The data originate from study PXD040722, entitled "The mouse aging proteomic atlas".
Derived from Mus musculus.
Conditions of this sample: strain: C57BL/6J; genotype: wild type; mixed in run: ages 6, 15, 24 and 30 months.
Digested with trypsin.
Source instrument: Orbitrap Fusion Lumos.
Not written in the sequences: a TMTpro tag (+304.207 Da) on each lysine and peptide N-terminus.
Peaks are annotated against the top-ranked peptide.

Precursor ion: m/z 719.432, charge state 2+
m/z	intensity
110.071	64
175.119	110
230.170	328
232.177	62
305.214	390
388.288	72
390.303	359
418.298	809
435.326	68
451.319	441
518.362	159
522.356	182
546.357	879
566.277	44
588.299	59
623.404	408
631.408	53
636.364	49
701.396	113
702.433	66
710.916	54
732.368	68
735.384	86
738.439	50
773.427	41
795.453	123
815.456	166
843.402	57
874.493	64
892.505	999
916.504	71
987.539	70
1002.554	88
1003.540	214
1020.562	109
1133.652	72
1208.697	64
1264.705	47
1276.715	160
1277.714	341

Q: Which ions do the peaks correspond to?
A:
892.51: y6
546.36: b2
418.30: b1
451.32: y1
623.40: y3
305.21: tag ion
390.30: a1
1003.54: y7-NH3
522.36: y2
815.46: b5
518.36: a2
795.45: y5
1020.56: y7
1002.55: y7-H2O
916.50: b6
987.54: b7
874.49: y6-H2O
710.92: precursor-NH3++

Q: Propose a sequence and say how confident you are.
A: LQPGDTAK
Confidence: 99%

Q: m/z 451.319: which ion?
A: The peak at m/z 451.319 is y1: the last residue (K), charge 1+.

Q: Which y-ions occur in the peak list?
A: y1, y2, y3, y5, y6 and y7.

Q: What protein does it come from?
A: Pre-mRNA-processing factor 6 (Prpf6, Q91YR7), residues 352 to 359.